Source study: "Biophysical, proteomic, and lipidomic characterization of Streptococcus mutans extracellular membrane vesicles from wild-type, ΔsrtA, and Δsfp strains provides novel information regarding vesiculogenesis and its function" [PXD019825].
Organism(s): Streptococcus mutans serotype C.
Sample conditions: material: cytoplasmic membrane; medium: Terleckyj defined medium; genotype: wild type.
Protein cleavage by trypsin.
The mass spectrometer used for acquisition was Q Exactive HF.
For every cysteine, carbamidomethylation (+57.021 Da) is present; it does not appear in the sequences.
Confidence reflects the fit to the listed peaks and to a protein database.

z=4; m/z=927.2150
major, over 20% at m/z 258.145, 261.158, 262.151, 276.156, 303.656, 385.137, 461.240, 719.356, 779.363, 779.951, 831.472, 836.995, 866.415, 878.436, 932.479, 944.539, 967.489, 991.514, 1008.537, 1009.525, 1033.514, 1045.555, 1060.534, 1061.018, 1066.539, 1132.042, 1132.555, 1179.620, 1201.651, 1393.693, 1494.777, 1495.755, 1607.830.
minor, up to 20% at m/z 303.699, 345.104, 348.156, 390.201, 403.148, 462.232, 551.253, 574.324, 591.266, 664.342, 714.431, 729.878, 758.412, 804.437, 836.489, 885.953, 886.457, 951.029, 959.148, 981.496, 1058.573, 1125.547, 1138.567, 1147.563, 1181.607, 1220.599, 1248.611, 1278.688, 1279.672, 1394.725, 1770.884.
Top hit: LFEALKEINTNNAQGEYYLTDVISIFKEADEK
Estimated confidence: near certain, 99%
Formula: C167H257N39O56 | Share of listed intensity explained: 50% | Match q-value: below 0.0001 | Source protein: Bifunctional protein GlmU (glmU, Q8DSX2) | Stretches of unproven order: L1-F2, K6-E7, T10-A13, G15-E16, S24-I25, E28-D30, E31-K32
Fragment ions:
mz,ion
258.145,y2-H2O
261.158,b2
276.156,y2
348.156,int FEA
390.201,b3
461.240,b4
574.324,b5
591.266,y5
719.356,y6
729.878,b13++
804.437,y14++
831.472,b7
866.415,y7
878.436,b16-NH3++
885.953,y15++
886.457,y15++ isotope
944.539,b8
959.148,y25+++
967.489,y16++
1058.573,b9
1060.534,y18++
1066.539,y9
1179.620,y10
1278.688,y11
1393.693,y12
1494.777,y13
1607.830,y14
1770.884,y15